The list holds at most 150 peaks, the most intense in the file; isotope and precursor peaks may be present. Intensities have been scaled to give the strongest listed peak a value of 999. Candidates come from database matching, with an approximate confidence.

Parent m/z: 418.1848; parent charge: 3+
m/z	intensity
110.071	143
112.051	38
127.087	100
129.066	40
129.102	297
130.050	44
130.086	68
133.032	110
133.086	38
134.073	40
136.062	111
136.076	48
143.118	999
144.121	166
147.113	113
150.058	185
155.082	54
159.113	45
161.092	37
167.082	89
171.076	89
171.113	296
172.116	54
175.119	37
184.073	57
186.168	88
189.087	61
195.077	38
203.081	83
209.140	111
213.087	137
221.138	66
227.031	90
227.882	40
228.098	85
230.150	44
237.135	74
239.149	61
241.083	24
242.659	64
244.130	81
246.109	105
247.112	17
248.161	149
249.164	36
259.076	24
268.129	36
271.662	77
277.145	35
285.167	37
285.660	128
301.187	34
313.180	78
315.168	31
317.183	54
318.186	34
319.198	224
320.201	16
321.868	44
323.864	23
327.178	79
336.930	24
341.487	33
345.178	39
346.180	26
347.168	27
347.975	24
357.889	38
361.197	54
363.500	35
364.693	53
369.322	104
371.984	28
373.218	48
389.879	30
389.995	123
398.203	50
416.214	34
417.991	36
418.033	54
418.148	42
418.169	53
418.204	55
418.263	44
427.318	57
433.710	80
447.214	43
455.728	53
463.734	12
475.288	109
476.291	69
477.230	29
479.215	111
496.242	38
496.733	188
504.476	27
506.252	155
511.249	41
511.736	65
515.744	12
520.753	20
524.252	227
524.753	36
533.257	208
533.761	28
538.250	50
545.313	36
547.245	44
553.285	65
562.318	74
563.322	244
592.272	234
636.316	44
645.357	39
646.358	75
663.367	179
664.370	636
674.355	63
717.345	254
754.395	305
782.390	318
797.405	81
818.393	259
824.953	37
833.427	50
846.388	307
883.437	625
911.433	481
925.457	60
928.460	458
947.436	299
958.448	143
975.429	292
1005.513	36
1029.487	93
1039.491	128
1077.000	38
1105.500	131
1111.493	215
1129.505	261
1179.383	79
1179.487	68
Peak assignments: b(7)-CH4SO (911.43), b(6)-CH4SO (782.39), b(6) (846.39), a(7) (947.44), b(7) (975.43), a(6) (818.39), b(5) (717.35), y(1) (150.06), b(4) 2+ (285.66), b(8)-CH4SO (1039.49), b(7)-H2O 2+ (479.22), b(3) 2+ (221.14), b(4)-NH3 (553.29), b(2) (285.17), b(4)-NH3 2+ (277.15)
Call: RQREM(ox)EEQM
ID confidence: highly likely, 90%
Modifications: oxidation on M5; Theoretical neutral mass: 1251.5336 Da; Intensity explained: 20%; Backbone bonds with an ion: 7 of 8; From protein: Splicing factor, proline- and glutamine-rich (SFPQ, P23246); Residues: 581-589; Residues the ladder does not order: R1-Q2
Apparently also in the isolation window: AVTSGVATK, charge 2, m/z 417.24; its peaks: y(1) (147.11), b(2) (171.11), y(2) (248.16), y(3) (319.20), b(5) (416.21), y(4) (418.26), y(5) (475.29), y(6) (562.32), y(7) (663.37)

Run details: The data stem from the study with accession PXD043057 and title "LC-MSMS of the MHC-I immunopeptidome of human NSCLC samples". The material is from Homo sapiens. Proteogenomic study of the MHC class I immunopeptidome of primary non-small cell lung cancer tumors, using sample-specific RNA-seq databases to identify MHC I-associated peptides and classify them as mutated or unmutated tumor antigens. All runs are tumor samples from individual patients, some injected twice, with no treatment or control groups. Experimental condition: material: lung tumor tissue; clinical group: non-small cell lung carcinoma; extract: MHC class I immunoprecipitation (W6/32), eluted peptides. Undigested sample; no protease applied. Acquisition was done on orbitrap.